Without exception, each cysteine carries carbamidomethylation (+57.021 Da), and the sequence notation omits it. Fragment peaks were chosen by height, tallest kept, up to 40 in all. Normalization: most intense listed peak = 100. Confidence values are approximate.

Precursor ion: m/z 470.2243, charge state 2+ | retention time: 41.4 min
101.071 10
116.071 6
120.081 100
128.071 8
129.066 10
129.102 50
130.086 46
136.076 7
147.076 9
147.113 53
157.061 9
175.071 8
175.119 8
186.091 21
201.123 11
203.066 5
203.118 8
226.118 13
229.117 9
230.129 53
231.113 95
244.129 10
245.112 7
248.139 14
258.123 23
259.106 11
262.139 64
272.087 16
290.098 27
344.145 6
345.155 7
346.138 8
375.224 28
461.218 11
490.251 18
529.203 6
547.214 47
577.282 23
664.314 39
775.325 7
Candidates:
- QFSSDLDK | 0.99
Modifications: none
Backbone bonds with an ion: 6 of 7
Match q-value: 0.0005
Protein: ATP synthase subunit alpha, chloroplastic (atpA, P56757)
Termini: one end was not made by the enzyme
Matched peaks: 120.081: immonium F, 262.139: y2, 147.113: y1, 129.102: y1-H2O, 547.214: b5-H2O, 130.086: y1-NH3, 664.314: y6, 375.224: y3, 290.098: int SSD, 577.282: y5, 258.123: b2-H2O, 490.251: y4, 272.087: int SSD-H2O, 248.139: a2, 259.106: b2-NH3, 461.218: p-H2O²⁺, 201.123: int DL-CO, 244.129: y2-H2O, 101.071: a1, 147.076: int SS-CO, 157.061: int SS-H2O, 229.117: int DL, 346.138: b3-NH3, 175.071: int SS, 775.325: b7-H2O, 245.112: y2-NH3, 345.155: b3-H2O, 344.145: int DLD, 203.066: int SD

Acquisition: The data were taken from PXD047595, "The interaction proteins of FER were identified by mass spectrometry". Organism: Arabidopsis thaliana. The protease used was trypsin. Data were collected with HCD fragmentation on Q Exactive Plus.